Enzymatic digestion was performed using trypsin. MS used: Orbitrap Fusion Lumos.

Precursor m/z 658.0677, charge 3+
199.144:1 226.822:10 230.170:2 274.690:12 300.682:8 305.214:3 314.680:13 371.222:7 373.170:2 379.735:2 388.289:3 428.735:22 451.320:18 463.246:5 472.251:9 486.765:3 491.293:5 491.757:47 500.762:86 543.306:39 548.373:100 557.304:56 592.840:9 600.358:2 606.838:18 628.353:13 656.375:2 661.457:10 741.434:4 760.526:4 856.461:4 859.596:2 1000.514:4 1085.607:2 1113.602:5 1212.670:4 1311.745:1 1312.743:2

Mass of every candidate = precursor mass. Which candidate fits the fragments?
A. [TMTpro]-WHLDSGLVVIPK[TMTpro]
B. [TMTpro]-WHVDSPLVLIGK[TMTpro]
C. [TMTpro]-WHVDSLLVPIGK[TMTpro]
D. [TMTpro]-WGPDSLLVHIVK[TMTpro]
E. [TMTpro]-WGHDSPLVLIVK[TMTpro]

A fits best. Ion matches (b and y): 22 for A, 4 for B, 4 for C, 2 for D and 2 for E.

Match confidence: confident, 99%
Ions assigned:
* 199.144 = internal VV
* 274.690 = y2(2+)
* 305.214 = intact tag
* 314.680 = b2(2+)
* 371.222 = b3(2+)
* 373.170 = internal LDSG
* 428.735 = b4(2+)
* 451.320 = y1
* 463.246 = b5-18(2+)
* 472.251 = b5(2+)
* 491.293 = b1
* 491.757 = b6-18(2+)
* 500.762 = b6(2+)
* 548.373 = y2
* 557.304 = b7(2+)
* 600.358 = a2
* 606.838 = b8(2+)
* 628.353 = b2
* 656.375 = b9(2+)
* 661.457 = y3
* 741.434 = b3
* 760.526 = y4
* 856.461 = b4
* 859.596 = y5
* 1000.514 = b6
* 1085.607 = a7
* 1113.602 = b7
* 1212.670 = b8
* 1311.745 = b9